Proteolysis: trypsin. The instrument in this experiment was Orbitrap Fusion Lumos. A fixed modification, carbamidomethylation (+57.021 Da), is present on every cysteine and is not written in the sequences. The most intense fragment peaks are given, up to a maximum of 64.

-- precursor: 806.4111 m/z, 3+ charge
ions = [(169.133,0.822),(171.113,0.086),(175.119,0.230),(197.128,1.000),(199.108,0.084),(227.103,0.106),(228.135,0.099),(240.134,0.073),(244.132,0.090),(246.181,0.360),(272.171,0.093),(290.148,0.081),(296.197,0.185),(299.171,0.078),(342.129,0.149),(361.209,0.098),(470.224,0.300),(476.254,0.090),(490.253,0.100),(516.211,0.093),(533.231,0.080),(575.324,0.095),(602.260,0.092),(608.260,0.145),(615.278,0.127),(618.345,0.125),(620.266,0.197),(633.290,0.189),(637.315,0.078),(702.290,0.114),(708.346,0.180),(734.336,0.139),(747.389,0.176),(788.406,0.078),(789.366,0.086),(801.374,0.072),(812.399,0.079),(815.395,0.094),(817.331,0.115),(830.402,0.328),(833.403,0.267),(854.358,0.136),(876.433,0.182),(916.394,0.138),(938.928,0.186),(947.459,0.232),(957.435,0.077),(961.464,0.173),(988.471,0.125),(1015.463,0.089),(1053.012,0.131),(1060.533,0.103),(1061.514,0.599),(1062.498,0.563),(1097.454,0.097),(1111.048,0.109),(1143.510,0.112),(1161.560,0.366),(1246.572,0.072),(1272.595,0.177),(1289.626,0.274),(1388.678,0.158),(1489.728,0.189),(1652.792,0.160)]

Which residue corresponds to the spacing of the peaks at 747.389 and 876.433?
Gap 129.044: glutamate (E), residue mass 129.043.

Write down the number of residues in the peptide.
21 residues.

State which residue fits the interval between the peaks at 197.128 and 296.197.
A difference of 99.069 is observed; it matches valine (V), residue mass 99.068.

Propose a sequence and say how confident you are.
VPVPEDKYTVQVDAEEKEDVK
Confidence: 99%

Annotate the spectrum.
169.133  a2
197.128  b2
199.108  internal PE-CO
227.103  internal PE
228.135  internal VQ
246.181  y2
296.197  b3
342.129  internal PED
361.209  y3
470.224  internal PEDK
490.253  y4
618.345  y5
633.290  internal PEDKY
637.315  b6
734.336  internal PEDKYT
747.389  y6
876.433  y7
947.459  y8
1053.012  y18-NH3^2+
1061.514  y18^2+
1062.498  y9
1111.048  y19^2+
1161.560  y10
1272.595  y11-NH3
1289.626  y11
1388.678  y12
1489.728  y13
1652.792  y14

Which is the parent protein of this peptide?
ATP synthase peripheral stalk subunit d, mitochondrial (LOC118356418, A0A6P9F5P4), residues 84 to 104; it is shared, with other genes numbering 7.

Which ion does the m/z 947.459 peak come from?
You are looking at y8 at m/z 947.459, which corresponds to the last 8 residues (AEEKEDVK), charge 1+.

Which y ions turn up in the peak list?
y2, y3, y4, y5, y6, y7, y8, y9, y10, y11, y12, y13, y14, y18 and y19.